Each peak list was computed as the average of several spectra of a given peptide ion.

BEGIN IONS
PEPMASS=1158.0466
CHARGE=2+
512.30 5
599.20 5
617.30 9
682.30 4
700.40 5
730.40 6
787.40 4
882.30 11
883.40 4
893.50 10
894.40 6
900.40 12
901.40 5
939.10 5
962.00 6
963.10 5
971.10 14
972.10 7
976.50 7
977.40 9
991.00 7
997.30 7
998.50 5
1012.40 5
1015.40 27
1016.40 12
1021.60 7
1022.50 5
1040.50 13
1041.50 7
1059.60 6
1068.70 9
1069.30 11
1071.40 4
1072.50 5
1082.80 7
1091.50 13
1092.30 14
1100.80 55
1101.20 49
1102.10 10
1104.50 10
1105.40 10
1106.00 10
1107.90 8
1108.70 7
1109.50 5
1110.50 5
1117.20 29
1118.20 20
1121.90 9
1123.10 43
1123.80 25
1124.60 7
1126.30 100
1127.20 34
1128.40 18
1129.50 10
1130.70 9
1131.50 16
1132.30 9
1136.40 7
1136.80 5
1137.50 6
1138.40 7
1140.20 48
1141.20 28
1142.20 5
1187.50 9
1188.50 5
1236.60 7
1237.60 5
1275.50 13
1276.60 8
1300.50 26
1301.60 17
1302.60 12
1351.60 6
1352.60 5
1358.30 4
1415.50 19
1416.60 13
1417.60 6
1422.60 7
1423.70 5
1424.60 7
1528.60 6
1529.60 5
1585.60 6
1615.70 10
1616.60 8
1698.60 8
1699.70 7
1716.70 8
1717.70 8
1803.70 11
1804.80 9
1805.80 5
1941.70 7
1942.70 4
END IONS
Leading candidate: DGTTHSTSLDLFM[+15.9949]YLNEVAGK
Est. probability: 0.99
PTMs: oxidation on M13
Elemental formula: C100H155N25O36S
Share of listed intensity explained: 37%
Bond coverage: 14 of 20
Organism: Rattus norvegicus
Ion assignments: 512.30 -> b5 | 617.30 -> y6 | 682.30 -> b7-18 | 700.40 -> b7 | 730.40 -> y7 | 787.40 -> b8 | 882.30 -> b9-18 | 883.40 -> b9-18 isotope | 893.50 -> y8 | 894.40 -> y8 isotope | 900.40 -> b9 | 901.40 -> b9 isotope | 971.10 -> y17^2+ | 997.30 -> b10-18 | 1015.40 -> b10 | 1016.40 -> b10 isotope | 1040.50 -> y9 | 1041.50 -> y9 isotope | 1091.50 -> y20-18^2+ | 1100.80 -> y20^2+ | 1187.50 -> y10 | 1188.50 -> y10 isotope | 1275.50 -> b12 | 1276.60 -> b12 isotope | 1300.50 -> y11 | 1301.60 -> y11 isotope | 1415.50 -> y12 | 1416.60 -> y12 isotope | 1422.60 -> b13 | 1423.70 -> b13 isotope | 1528.60 -> y13 | 1529.60 -> y13 isotope | 1585.60 -> b14 | 1615.70 -> y14 | 1616.60 -> y14 isotope | 1698.60 -> b15 | 1716.70 -> y15 | 1717.70 -> y15 isotope | 1803.70 -> y16 | 1804.80 -> y16 isotope | 1941.70 -> b17 | 1942.70 -> b17 isotope

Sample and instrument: Species of origin: Rattus norvegicus. Precursors were fragmented using CID. Low-resolution MS/MS; allow 0.5 m/z on fragment masses.